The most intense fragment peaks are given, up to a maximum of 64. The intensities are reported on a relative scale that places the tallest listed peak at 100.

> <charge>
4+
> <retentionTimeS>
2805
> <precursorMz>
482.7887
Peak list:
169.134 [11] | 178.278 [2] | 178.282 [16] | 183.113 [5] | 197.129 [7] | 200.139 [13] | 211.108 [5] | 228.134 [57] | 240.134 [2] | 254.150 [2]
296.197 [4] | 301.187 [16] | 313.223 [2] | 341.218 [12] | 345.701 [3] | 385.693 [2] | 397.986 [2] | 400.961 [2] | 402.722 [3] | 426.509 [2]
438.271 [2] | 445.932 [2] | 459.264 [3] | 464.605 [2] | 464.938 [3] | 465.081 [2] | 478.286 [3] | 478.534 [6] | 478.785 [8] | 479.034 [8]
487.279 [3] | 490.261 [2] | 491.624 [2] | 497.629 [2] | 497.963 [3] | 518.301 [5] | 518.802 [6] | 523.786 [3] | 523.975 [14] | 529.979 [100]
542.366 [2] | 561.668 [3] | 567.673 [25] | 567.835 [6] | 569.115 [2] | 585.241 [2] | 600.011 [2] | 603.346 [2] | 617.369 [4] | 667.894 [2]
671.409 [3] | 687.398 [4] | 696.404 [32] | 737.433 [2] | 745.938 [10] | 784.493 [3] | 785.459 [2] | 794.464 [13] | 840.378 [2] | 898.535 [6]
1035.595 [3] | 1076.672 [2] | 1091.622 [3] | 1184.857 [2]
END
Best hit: INIPVGTVVHNIELKPGK
P(correct): 0.99
Mods: none | Formula: C88H150N24O24 | Monoisotopic mass: 1927.1255 Da | Cleavages seen: 13 of 17 | From protein: Large ribosomal subunit protein uL2 (rplB, P42919) | Protein positions: 133-150 | Measured neutral mass: 1927.126 Da | Termini: one end was not made by the enzyme
Ion assignments: 169.134 [internal-PV-CO] | 197.129 [internal-PV] | 200.139 [a2] | 211.108 [b2-NH3] | 228.134 [b2] | 254.150 [internal-PVG] | 301.187 [y3] | 313.223 [a3] | 341.218 [b3] | 438.271 [b4] | 464.605 [y13(3+)] | 478.286 [p-H2O(4+)] | 478.534 [p-NH3(4+)] | 478.785 [p-NH3(4+)+i] | 479.034 [p-NH3(4+)+2i] | 497.629 [y14(3+)] | 497.963 [y14(3+)+i] | 518.301 [y9(2+)] | 518.802 [y9(2+)+i] | 529.979 [y15(3+)] | 542.366 [y5] | 567.673 [y16(3+)] | 567.835 [y10(2+)] | 617.369 [y11(2+)] | 667.894 [y12(2+)] | 671.409 [y6] | 687.398 [y13-H2O(2+)] | 696.404 [y13(2+)] | 745.938 [y14(2+)] | 784.493 [y7] | 785.459 [y15-H2O(2+)] | 898.535 [y8] | 1035.595 [y9]

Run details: The sample analysed here came from Bacillus subtilis subsp. subtilis str. 168. The sample: strain: 168; material: cells, soluble proteome; treatment: in-cell crosslinking with DSSO; extract: crosslinked peptides enriched by cation exchange and size exclusion chromatography. Proteolysis was carried out with trypsin. Recorded on Orbitrap Fusion Lumos.